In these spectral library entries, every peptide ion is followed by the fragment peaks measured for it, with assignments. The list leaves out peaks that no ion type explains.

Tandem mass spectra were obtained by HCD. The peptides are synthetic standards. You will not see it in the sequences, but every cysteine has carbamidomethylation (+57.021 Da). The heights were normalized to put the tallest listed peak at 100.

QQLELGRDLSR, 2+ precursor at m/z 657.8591
101.071,6.17 (a1)
112.087,8.90 (imm R-NH3)
158.092,9.54 (y1-NH3)
175.119,58.55 (y1)
201.123,5.01 (int LS)
215.139,9.64 (int LE-CO)
239.113,17.85 (b2-H2O)
240.097,24.15 (b2-NH3)
243.134,10.74 (int LE)
245.123,6.16 (y2-NH3)
257.124,17.94 (b2)
262.150,5.48 (y2)
352.198,8.73 (y6^2)
353.181,20.43 (b3-NH3)
357.223,6.34 (y3-H2O)
375.235,55.17 (y3)
408.738,17.14 (y7^2)
481.240,8.44 (b4-H2O)
482.227,6.48 (b4-NH3)
490.264,10.78 (y4)
529.803,6.84 (y9^2)
584.828,5.79 (y10-H2O^2)
593.830,5.68 (y10^2)
648.855,59.63 (prec-H2O^2)
649.349,100.00 (prec-NH3^2)
686.357,29.92 (y6-NH3)
799.442,23.25 (y7-NH3)
922.473,6.43 (b8-H2O)
923.457,9.30 (b8-NH3)
928.485,18.12 (y8-NH3)
940.481,25.17 (b8)
1041.569,21.52 (y9-NH3)
1140.594,6.80 (b10)
Confidence: very strong